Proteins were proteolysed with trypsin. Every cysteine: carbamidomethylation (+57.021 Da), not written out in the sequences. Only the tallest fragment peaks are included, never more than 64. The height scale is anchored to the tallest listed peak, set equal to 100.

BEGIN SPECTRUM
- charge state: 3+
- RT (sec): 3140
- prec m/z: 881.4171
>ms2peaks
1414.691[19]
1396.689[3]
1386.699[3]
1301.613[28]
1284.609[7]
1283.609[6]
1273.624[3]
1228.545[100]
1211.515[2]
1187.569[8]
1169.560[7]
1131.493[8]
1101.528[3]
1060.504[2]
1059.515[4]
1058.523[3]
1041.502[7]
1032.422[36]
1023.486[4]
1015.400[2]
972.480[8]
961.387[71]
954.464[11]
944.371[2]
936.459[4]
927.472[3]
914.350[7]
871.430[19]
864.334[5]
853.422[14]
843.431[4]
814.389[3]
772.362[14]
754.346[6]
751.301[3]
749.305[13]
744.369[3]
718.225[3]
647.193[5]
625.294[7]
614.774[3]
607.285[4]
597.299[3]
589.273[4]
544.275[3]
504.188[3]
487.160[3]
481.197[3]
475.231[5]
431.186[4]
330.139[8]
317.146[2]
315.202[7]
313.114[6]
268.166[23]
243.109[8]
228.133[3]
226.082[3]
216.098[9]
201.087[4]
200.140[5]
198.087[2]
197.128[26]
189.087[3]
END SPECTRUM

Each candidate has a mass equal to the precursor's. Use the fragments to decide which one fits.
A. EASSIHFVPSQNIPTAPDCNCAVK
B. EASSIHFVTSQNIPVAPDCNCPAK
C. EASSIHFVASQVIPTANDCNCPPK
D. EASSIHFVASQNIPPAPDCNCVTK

Choice B (EASSIHFVTSQNIPVAPDCNCPAK).

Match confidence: confident, 99%
Fragment assignments:
- 189.087: TS internal
- 197.128: PV internal
- 198.087: SQ-H2O internal
- 200.140: y2-H2O
- 201.087: b2
- 216.098: SQ internal
- 228.133: NI internal
- 243.109: QN internal
- 268.166: PVA internal
- 315.202: y3
- 317.146: TSQ internal
- 330.139: SQN internal
- 431.186: TSQN internal
- 475.231: y4
- 481.197: y8++
- 487.160: PDCN internal
- 589.273: y5
- 597.299: a6
- 607.285: b6-H2O
- 614.774: y11++
- 625.294: b6
- 647.193: PDCNC internal
- 744.369: a7
- 749.305: y6
- 754.346: b7-H2O
- 772.362: b7
- 843.431: a8
- 853.422: b8-H2O
- 864.334: y7
- 871.430: b8
- 954.464: b9-H2O
- 961.387: y8
- 972.480: b9
- 1015.400: y9-NH3
- 1032.422: y9
- 1041.502: b10-H2O
- 1059.515: b10
- 1131.493: y10
- 1169.560: b11-H2O
- 1187.569: b11
- 1211.515: y11-NH3
- 1228.545: y11
- 1273.624: a12
- 1283.609: b12-H2O
- 1284.609: b12-H2O isotope
- 1301.613: b12
- 1386.699: a13
- 1396.689: b13-H2O
- 1414.691: b13